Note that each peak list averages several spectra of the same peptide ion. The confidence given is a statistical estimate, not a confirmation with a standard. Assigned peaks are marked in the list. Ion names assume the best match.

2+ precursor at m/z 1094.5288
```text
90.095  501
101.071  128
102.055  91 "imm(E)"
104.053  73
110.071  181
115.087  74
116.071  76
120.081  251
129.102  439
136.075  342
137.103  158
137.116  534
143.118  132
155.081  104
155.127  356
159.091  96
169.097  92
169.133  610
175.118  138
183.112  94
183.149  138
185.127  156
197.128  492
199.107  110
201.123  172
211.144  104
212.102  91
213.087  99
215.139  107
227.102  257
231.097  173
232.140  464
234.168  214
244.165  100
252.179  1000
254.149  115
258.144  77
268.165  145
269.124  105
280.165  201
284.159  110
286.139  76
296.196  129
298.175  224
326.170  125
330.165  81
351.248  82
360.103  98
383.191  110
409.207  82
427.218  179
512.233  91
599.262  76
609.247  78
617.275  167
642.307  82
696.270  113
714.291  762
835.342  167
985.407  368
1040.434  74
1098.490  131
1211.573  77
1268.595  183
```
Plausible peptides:
#1 R[Deamidated]SEESN[Deamidated]GVDLLGIIDEDVPK[Deamidated] (confidence 0.60)
#2 other (confidence 0.40)

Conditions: Taxon: Escherichia coli. How were the ions fragmented? By HCD.